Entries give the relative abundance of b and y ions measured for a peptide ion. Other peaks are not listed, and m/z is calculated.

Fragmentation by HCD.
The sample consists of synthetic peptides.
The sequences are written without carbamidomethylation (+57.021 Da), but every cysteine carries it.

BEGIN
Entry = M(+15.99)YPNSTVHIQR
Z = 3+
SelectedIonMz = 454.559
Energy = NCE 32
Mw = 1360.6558
954.512 = 0.502 = y8
840.469 = 0.643 = y7
809.350 = 0.033 = b7
753.437 = 0.304 = y6
652.389 = 0.455 = y5
607.817 = 0.042 = y10++
553.320 = 1.000 = y4
530.250 = 0.034 = b9++
526.286 = 0.971 = y9++
477.759 = 0.338 = y8++
420.738 = 0.205 = y7++
416.262 = 0.651 = y3
377.222 = 0.024 = y6++
326.698 = 0.052 = y5++
311.106 = 0.106 = b2
303.178 = 0.338 = y2
277.164 = 0.468 = y4++
175.119 = 0.475 = y1
END

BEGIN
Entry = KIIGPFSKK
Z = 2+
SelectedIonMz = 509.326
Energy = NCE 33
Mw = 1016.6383
889.551 = 0.207 = y8
776.466 = 1.000 = y7
743.445 = 0.052 = b7
663.382 = 0.518 = y6
656.413 = 0.013 = b6
606.361 = 0.196 = y5
445.279 = 0.018 = y8++
412.292 = 0.019 = b4
388.737 = 0.009 = y7++
362.240 = 0.103 = y3
355.270 = 0.084 = b3
303.684 = 0.008 = y5++
275.208 = 0.081 = y2
242.186 = 0.102 = b2
147.113 = 0.219 = y1
END

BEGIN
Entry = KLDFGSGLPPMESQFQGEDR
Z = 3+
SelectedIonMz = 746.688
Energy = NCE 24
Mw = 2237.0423
1323.563 = 0.040 = y11
1095.470 = 0.051 = y9
966.428 = 0.135 = y8
915.493 = 0.041 = b9
879.396 = 0.076 = y7
818.441 = 0.755 = b8
817.898 = 0.061 = b15++
751.337 = 0.298 = y6
710.812 = 1.000 = y12++
705.357 = 0.093 = b7
662.285 = 0.044 = y11++
648.335 = 0.055 = b6
636.818 = 0.066 = b12++
604.269 = 0.124 = y5
506.777 = 0.083 = b10++
476.210 = 0.150 = y4
458.250 = 0.103 = b9++
376.172 = 0.040 = y6++
290.146 = 0.042 = y2
175.119 = 0.119 = y1
END

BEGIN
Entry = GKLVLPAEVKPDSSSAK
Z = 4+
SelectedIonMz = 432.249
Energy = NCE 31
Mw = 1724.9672
1118.569 = 0.026 = y11
1047.532 = 0.046 = y10
918.489 = 0.102 = y9
819.421 = 0.216 = y8
691.326 = 1.000 = y7
608.314 = 0.417 = y12++
594.273 = 0.084 = y6
559.788 = 0.471 = y11++
524.269 = 0.123 = y10++
511.360 = 0.396 = b5
479.246 = 0.173 = y5
459.748 = 0.076 = y9++
410.214 = 0.111 = y8++
405.879 = 0.478 = y12+++
398.276 = 0.599 = b4
392.214 = 0.047 = y4
346.167 = 0.106 = y7++
305.182 = 0.041 = y3
304.710 = 0.064 = b6++
299.208 = 0.124 = b3
218.150 = 0.048 = y2
186.124 = 0.153 = b2
147.113 = 0.176 = y1
END

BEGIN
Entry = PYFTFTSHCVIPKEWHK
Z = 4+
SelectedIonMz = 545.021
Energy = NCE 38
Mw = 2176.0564
1196.625 = 0.165 = y9
937.525 = 0.124 = y7
885.443 = 0.227 = y14++
824.441 = 0.905 = y6
761.385 = 0.135 = y12++
727.389 = 0.262 = y5
710.861 = 0.128 = y11++
667.345 = 0.220 = y10++
599.294 = 0.296 = y4
509.239 = 0.229 = b4
491.227 = 0.254 = b8++
470.251 = 0.460 = y3
412.724 = 0.170 = y6++
408.192 = 0.176 = b3
284.172 = 0.489 = y2
261.123 = 0.644 = b2
243.134 = 0.146 = y5+++
147.113 = 1.000 = y1
END

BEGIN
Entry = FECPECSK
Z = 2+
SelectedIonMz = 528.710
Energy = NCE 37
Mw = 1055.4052
909.344 = 0.106 = y7
780.302 = 0.417 = y6
620.271 = 1.000 = y5
523.218 = 0.143 = y4
437.149 = 0.052 = b3
394.175 = 0.587 = y3
390.654 = 0.100 = y6++
310.639 = 0.118 = y5++
277.118 = 0.370 = b2
234.145 = 0.117 = y2
147.113 = 0.117 = y1
END

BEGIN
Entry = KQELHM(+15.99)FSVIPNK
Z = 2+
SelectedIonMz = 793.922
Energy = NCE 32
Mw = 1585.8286
1458.741 = 0.008 = y12
1330.682 = 0.012 = y11
1229.635 = 0.300 = b10
1201.640 = 0.050 = y10
1116.551 = 0.127 = b9
1088.556 = 0.059 = y9
1017.482 = 0.029 = b8
951.497 = 0.024 = y8
930.450 = 0.026 = b7
804.461 = 0.024 = y7
783.382 = 0.037 = b6
729.874 = 0.017 = y12++
720.869 = 0.012 = b12++
657.393 = 0.016 = y6
636.346 = 0.066 = b5
615.321 = 0.032 = b10++
601.324 = 0.016 = y10++
558.779 = 0.047 = b9++
544.781 = 0.052 = y9++
509.245 = 0.054 = b8++
499.287 = 0.020 = b4
471.293 = 0.080 = y4
465.729 = 0.016 = b7++
386.203 = 0.024 = b3
358.208 = 1.000 = y3
261.156 = 0.146 = y2
257.161 = 0.014 = b2
147.113 = 0.072 = y1
END

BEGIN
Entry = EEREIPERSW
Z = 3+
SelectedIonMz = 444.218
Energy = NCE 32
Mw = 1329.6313
674.326 = 1.000 = y5
657.320 = 0.137 = b5
601.302 = 0.022 = y9++
577.273 = 0.311 = y4
544.236 = 0.402 = b4
536.780 = 0.022 = y8++
520.262 = 0.011 = b8++
448.230 = 0.108 = y3
415.194 = 0.118 = b3
337.666 = 0.319 = y5++
292.129 = 0.026 = y2
272.622 = 0.020 = b4++
205.097 = 0.045 = y1
END

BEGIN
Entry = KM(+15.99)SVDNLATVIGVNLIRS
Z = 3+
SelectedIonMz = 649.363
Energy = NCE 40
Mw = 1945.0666
1142.689 = 0.021 = y11
1075.545 = 0.037 = b10
1071.652 = 0.126 = y10
976.477 = 0.073 = b9
970.604 = 0.103 = y9
875.429 = 0.072 = b8
871.536 = 0.548 = y8
804.392 = 0.182 = b7
758.452 = 1.000 = y7
701.430 = 0.162 = y6
691.308 = 0.499 = b6
602.362 = 0.264 = y5
577.265 = 0.082 = b5
488.742 = 0.060 = b9++
488.319 = 0.084 = y4
462.238 = 0.055 = b4
438.218 = 0.030 = b8++
402.700 = 0.100 = b7++
375.235 = 0.117 = y3
346.158 = 0.043 = b6++
276.138 = 0.032 = b2
262.151 = 0.120 = y2
106.050 = 0.051 = y1
END

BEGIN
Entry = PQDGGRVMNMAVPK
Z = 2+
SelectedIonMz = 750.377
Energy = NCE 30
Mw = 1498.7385
1256.587 = 0.736 = b12
1157.519 = 0.171 = b11
1086.482 = 0.013 = b10
841.398 = 0.011 = b8
628.797 = 0.093 = b12++
611.290 = 0.052 = b6
580.307 = 0.040 = y11++
579.263 = 0.340 = b11++
543.745 = 0.117 = b10++
478.224 = 0.061 = b9++
343.234 = 0.039 = y3
341.146 = 0.018 = b3
244.166 = 1.000 = y2
226.119 = 0.046 = b2
147.113 = 0.099 = y1
END

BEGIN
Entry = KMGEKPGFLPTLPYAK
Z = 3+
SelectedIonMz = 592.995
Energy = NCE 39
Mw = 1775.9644
1299.713 = 0.008 = b12
1203.677 = 0.066 = y11
1186.629 = 0.010 = b11
1106.625 = 0.015 = y10
1085.581 = 0.009 = b10
988.528 = 0.059 = b9
902.535 = 0.030 = y8
875.444 = 0.054 = b8
789.451 = 0.368 = y7
728.376 = 0.017 = b7
692.398 = 0.118 = y6
671.354 = 0.015 = b6
666.390 = 0.014 = y12++
650.360 = 0.015 = b12++
602.342 = 0.006 = y11++
593.818 = 0.037 = b11++
591.350 = 0.150 = y5
574.302 = 0.113 = b5
494.768 = 0.022 = b9++
478.266 = 1.000 = y4
446.207 = 0.074 = b4
438.226 = 0.021 = b8++
395.229 = 0.100 = y7++
381.213 = 0.134 = y3
364.692 = 0.005 = b7++
336.181 = 0.005 = b6++
317.164 = 0.012 = b3
260.143 = 0.039 = b2
218.150 = 0.316 = y2
147.113 = 0.192 = y1
END

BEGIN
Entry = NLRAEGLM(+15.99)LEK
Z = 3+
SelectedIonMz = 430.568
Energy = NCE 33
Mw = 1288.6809
906.460 = 0.021 = y8
901.456 = 0.036 = b8
835.423 = 0.019 = y7
754.421 = 0.169 = b7
706.380 = 0.214 = y6
649.359 = 0.092 = y5
641.337 = 0.516 = b6
588.326 = 0.252 = y10++
584.315 = 0.213 = b5
572.295 = 0.010 = b10++
536.275 = 1.000 = y4
531.784 = 0.303 = y9++
451.232 = 0.009 = b8++
389.239 = 0.620 = y3
384.235 = 0.099 = b3
377.714 = 0.010 = b7++
353.694 = 0.012 = y6++
321.172 = 0.012 = b6++
292.661 = 0.011 = b5++
276.155 = 0.435 = y2
268.641 = 0.076 = y4++
228.134 = 0.046 = b2
195.123 = 0.007 = y3++
192.621 = 0.016 = b3++
147.113 = 0.644 = y1
END

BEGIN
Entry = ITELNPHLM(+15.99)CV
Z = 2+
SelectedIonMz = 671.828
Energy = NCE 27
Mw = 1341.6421
1229.565 = 0.440 = y10
1225.570 = 0.014 = b10
1128.518 = 0.711 = y9
1065.540 = 0.148 = b9
999.475 = 0.495 = y8
918.504 = 0.049 = b8
886.391 = 0.469 = y7
805.420 = 0.081 = b7
772.348 = 1.000 = y6
675.295 = 0.312 = y5
615.286 = 0.160 = y10++
613.289 = 0.024 = b10++
571.309 = 0.099 = b5
564.762 = 0.020 = y9++
538.236 = 0.083 = y4
500.241 = 0.026 = y8++
457.266 = 0.107 = b4
425.152 = 0.079 = y3
344.182 = 0.358 = b3
278.117 = 0.270 = y2
215.139 = 0.482 = b2
118.086 = 0.012 = y1
END